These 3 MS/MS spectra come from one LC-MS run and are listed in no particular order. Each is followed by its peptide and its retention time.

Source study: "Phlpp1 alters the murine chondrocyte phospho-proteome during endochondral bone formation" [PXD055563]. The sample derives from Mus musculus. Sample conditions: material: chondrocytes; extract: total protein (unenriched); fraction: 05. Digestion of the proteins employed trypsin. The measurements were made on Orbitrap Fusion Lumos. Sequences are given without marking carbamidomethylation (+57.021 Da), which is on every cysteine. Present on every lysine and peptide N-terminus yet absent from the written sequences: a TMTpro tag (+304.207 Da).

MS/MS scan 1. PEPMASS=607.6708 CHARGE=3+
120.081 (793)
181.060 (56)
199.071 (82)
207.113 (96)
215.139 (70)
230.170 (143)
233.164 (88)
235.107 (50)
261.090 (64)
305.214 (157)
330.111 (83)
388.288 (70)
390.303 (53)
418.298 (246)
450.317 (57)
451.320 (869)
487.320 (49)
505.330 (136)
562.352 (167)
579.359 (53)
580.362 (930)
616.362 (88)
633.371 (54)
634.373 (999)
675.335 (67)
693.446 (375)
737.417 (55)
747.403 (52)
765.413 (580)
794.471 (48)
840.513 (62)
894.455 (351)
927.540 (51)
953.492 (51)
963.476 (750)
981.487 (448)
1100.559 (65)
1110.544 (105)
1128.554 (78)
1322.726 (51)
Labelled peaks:
ion	m/z
y1 +K	451.320
y2 +E	580.362
y3 +L	693.446
y4 +F	840.513
y5 +S	927.540
b1 +L	418.298
b2 +S	505.330
b3 +E	634.373
b4 +M	765.413
b5 +E	894.455
b6 +S	981.487
b7 +F	1128.554
y2-H2O	562.352
b2-H2O	487.320
b3-H2O	616.362
b4-H2O	747.403
b6-H2O	963.476
b7-H2O	1110.544
a1	390.303
a4	737.417
a6	953.492
a7	1100.559
internal SF-CO	207.113
internal SF	235.107
internal EM	261.090
F immonium	120.081
cleaved tag	305.214
Ranking:
1) LSEMESFLEK: 0.99
Recorded at 109.7 min

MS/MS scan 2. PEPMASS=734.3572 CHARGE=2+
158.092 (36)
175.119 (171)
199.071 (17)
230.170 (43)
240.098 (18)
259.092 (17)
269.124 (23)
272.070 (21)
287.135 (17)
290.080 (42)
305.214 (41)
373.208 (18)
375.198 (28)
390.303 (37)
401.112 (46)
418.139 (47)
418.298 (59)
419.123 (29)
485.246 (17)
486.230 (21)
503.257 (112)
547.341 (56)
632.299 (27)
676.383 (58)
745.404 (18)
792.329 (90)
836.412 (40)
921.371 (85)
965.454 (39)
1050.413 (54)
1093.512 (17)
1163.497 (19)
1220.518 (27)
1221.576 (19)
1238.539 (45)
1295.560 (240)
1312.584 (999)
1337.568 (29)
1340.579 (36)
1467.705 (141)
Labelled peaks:
ion	m/z
y1 +R	175.119
y3 +AE	375.198
y4 +Q	503.257
y5 +E	632.299
y6 +C	792.329
y7 +E	921.371
y8 +E	1050.413
b1 +I	418.298
b2 +E	547.341
b3 +E	676.383
b4 +C	836.412
b5 +E	965.454
b6 +Q	1093.512
y1-NH3	158.092
y2-NH3	287.135
y4-H2O	485.246
y4-NH3	486.230
a1	390.303
precursor	1467.705
internal EEC-H2O	401.112
internal CEQ	418.139
internal EEC	419.123
cleaved tag	305.214
Ranking:
1) IEECEQAER: 0.99
Recorded at 39.9 min

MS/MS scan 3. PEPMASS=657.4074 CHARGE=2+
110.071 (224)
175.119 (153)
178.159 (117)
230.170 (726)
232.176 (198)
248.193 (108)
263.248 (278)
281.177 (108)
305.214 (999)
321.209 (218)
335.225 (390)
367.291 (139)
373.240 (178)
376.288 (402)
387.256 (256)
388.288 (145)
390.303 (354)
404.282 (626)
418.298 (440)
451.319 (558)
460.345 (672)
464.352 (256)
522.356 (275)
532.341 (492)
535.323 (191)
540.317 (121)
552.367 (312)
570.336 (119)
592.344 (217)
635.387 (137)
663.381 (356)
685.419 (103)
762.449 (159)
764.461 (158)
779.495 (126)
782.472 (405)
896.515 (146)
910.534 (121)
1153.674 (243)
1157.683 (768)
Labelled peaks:
ion	m/z
y1 +K	451.319
y2 +T	552.367
y5 +GAV	779.495
y6 +M	910.534
b1 +V	404.282
b2 +M	535.323
b3 +G	592.344
b4 +A	663.381
b5 +V	762.449
a1	376.288
a4	635.387
cleaved tag	305.214
Ranking:
1) VMGAVTK: 0.99
Recorded at 67.2 min